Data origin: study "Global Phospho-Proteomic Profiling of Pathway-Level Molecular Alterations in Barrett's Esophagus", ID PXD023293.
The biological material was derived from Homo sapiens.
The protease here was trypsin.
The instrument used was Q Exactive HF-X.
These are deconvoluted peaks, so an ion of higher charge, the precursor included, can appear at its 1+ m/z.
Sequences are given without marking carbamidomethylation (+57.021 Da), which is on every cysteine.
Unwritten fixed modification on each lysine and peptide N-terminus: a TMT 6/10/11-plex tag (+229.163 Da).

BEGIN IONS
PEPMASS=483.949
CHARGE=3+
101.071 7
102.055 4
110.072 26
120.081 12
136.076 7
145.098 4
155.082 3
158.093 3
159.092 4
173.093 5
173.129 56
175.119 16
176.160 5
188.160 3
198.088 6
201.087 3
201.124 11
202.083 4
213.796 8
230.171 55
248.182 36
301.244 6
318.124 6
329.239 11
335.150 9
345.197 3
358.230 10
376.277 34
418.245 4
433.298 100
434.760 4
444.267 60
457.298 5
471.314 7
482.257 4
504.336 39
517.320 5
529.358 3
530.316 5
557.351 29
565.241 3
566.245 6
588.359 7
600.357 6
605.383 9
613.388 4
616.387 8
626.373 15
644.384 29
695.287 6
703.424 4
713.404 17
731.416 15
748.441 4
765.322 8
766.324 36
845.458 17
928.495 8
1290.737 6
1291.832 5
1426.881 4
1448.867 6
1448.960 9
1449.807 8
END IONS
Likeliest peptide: VDISSNTAGK
Probability correct: 0.99
PTMs: only the fixed ones; Formula: C56[13C]8H110N14[15N]2O21; Calculated monoisotopic mass: 1448.8241 Da; Matched intensity: 63%; Cleavages seen: 9 of 9; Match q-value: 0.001; Protein match: Neutral alpha-glucosidase AB (GANAB, Q14697); Residues: 323-332; Specificity: one end was not made by the enzyme
Matched peaks:
  145.098 int TA-CO
  155.082 int TA-H2O
  173.093 int TA
  173.129 int IS-CO
  201.124 int IS
  202.083 int SN
  230.171 cleaved tag
  301.244 a1
  329.239 b1
  376.277 y1
  433.298 y2
  444.267 b2
  504.336 y3
  529.358 a3
  557.351 b3
  588.359 y4-NH3
  605.383 y4
  616.387 a4
  626.373 b4-H2O
  644.384 b4
  703.424 a5
  713.404 b5-H2O
  731.416 b5
  845.458 b6
  928.495 b7-H2O